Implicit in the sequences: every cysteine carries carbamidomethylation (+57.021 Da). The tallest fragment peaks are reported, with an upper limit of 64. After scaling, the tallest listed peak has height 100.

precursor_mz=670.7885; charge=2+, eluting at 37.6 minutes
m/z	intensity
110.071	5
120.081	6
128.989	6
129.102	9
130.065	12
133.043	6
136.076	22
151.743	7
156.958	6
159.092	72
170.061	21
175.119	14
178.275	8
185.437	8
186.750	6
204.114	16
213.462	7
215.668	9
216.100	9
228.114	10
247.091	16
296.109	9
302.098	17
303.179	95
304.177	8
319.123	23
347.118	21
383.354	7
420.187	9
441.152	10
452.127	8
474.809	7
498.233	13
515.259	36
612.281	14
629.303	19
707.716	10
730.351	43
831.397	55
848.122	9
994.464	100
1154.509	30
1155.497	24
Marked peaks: 175.12: y1; 303.18: y2; 515.26: y4; 629.30: y5; 730.35: y6; 831.40: y7; 994.46: y8; 347.12: b2; 498.23: y4-NH3; 612.28: y5-NH3; 319.12: a2; 216.10: int TN; 133.04: Imm-C(cam); 136.08: Imm-Y; 159.09: Imm-W
Best hit: WCYTTNPDQR
Assignment confidence: 99%
Modified residues: only the fixed ones; Molecular formula: C57H81N17O19S; Precursor error: +0.7 ppm; Matched intensity: 64%; Cleavages seen: 7 of 9; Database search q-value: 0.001; Source protein: Plasminogen (PLG, A0A6J2DWR4); Protein's organism: Zalophus californianus; Stretches of unproven order: W1-C2, P7-D8

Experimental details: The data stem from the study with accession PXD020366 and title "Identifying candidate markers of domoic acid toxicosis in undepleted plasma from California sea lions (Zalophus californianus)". The sample under study is from Zalophus californianus. Sample conditions: material: plasma, undepleted. Proteolytic enzyme: trypsin. Instrument: Orbitrap Fusion Lumos.